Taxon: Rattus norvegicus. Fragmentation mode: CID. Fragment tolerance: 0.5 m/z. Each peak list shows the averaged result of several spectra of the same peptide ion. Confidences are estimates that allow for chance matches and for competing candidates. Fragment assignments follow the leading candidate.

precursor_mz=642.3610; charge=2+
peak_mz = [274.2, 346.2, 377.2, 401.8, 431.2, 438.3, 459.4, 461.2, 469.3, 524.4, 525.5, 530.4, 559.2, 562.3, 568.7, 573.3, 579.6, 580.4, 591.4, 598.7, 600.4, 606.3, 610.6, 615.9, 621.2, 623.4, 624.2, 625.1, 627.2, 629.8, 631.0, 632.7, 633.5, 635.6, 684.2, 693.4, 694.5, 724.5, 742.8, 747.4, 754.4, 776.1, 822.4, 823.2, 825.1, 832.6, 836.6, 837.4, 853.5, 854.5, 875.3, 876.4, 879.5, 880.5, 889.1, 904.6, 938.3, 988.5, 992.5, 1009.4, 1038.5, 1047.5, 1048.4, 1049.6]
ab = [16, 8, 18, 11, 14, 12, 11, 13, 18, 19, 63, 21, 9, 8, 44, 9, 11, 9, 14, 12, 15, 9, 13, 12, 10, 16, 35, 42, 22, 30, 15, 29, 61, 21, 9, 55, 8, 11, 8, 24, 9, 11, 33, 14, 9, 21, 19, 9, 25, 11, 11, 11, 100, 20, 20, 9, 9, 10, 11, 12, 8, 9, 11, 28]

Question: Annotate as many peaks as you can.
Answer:
274.2  b(3)-H2O
346.2  y(3)
377.2  a(4)
459.4  y(4)
525.5  y(9)++
530.4  y(5)
568.7  y(10)++
573.3  b(5)-H2O
591.4  b(5)
633.5  prec-H2O++
693.4  y(6)
694.5  y(6) iso1
754.4  b(6)
879.5  y(7)
880.5  y(7) iso1
938.3  b(8)
992.5  y(8)
1009.4  b(9)
1049.6  y(9)

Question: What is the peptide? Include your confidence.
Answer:
* FSGLWYAIAKK (prob. 0.99)